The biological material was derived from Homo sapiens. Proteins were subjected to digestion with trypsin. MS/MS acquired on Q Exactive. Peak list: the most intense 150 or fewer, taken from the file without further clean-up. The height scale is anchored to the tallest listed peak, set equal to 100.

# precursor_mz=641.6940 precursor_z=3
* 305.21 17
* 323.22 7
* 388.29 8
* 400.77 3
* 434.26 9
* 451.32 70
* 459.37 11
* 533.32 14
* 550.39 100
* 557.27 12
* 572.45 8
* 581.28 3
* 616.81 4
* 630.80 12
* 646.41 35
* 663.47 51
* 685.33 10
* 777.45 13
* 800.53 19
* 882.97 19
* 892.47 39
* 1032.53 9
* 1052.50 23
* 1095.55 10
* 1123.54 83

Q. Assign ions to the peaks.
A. 451.32: y1 +K[+304.2071]; 550.39: y2 +V; 663.47: y3 +L; 800.53: y4 +H; 400.77: y4 2+; 434.26: b1 +[+304.2071]-E; 533.32: b2 +V; 646.41: b3 +L; 777.45: b4 +M; 892.47: b5 +D; 1052.50: b6 +C[+57.0215]; 1123.54: b7 +A; 630.80: b8 2+ +H; 1095.55: a7; 305.21: intact tag

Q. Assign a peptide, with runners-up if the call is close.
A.
* [+304.2071]-EVLMDC[+57.0215]AHLVK[+304.2071] (confidence 99%)

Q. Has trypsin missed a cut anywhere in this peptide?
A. It has none.